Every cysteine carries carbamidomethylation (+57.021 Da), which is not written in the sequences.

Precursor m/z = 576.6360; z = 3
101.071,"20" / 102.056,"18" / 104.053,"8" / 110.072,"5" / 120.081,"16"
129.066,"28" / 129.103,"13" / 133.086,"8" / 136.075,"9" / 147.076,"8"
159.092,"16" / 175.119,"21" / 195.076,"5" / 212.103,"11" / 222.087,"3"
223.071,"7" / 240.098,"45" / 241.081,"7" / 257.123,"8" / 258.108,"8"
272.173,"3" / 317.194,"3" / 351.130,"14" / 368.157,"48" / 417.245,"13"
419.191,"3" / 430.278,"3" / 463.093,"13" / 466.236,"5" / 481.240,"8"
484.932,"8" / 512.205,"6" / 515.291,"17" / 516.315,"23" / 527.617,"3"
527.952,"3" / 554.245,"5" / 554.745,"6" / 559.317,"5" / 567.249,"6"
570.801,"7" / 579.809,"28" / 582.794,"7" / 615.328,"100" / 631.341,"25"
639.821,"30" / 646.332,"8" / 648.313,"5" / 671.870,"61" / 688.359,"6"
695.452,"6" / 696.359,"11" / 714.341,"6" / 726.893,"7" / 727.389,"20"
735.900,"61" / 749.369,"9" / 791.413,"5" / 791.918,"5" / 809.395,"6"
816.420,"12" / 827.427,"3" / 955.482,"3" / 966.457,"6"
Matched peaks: y1 +R = 175.119 | y3 +LE = 417.245 | y4 +V = 516.315 | y5 +D = 631.341 | y8^2 +REI = 515.291 | y9^2 +E = 579.809 | y10^2 +A = 615.328 | y11^2 +L = 671.870 | y12^2 +Q = 735.900 | b2 +EQ = 258.108 | y9-18^2 = 570.801 | y12-18^2 = 726.893 | y13-17^2 = 791.413 | b2-18 = 240.098 | b2-17 = 241.081 | b3-18 = 368.157 | b4-18 = 481.240 | b8-18 = 966.457 | a1 = 102.056 | internal-QQ = 257.123 | imm(Q) = 101.071 | y13-17^2 13C = 791.918
Best hit: EQQLAEREIDVLER 0.99
PTMs: none; Molecular formula: C72H122N22O27; Precursor error: +0.7 ppm; Intensity explained: 60%; Cleavages seen: 9 of 13; Precursor neutral mass: 1726.886 Da; Residues the ladder does not order: E1-Q2, R7-I9, L12-E13

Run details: Sample organism: Homo sapiens. Sample details: strain: HEK293T; medium: DMEM with 10% fetal calf serum and 2 mM glutamine; method: Q Exactive, HCD, label-free. Proteolytic enzyme: trypsin. Acquired with HCD fragmentation.